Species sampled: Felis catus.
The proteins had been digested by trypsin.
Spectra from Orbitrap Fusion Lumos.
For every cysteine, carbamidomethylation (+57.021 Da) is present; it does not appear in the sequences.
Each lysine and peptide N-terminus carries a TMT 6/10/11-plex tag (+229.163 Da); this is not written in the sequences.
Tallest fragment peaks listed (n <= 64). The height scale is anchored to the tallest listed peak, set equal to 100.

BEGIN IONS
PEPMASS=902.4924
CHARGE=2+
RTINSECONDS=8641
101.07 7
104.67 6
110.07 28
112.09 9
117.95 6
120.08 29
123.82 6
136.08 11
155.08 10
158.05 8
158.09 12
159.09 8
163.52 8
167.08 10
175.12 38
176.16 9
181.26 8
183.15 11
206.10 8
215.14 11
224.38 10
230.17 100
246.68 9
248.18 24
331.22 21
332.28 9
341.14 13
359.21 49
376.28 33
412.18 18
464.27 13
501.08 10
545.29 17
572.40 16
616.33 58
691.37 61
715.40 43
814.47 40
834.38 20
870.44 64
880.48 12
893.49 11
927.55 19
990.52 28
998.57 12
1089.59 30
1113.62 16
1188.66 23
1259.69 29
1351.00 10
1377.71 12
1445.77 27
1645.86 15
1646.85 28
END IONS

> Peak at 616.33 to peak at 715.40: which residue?
Difference 99.07, in line with valine (V) (residue mass 99.07).

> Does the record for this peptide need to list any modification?
No, there is none to report.

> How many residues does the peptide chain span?
Residue count: 15.

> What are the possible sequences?
EWAVVLADTAVTSGR (confident)

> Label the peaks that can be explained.
175.12	y1
691.37	y7
990.52	y10
1089.59	y11
1188.66	y12
1259.69	y13
1445.77	y14
359.21	b1
545.29	b2
616.33	b3
715.40	b4
814.47	b5
927.55	b6
1113.62	b8
158.09	y1-17
331.22	a1
893.49	precursor-18(2+)
112.09	R-17 immonium
159.09	W immonium
230.17	whole tag

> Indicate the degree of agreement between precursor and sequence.
Referenced to the computed m/z of 902.4938, the error is -1.5 ppm.

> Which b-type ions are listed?
b1, b2, b3, b4, b5, b6 and b8.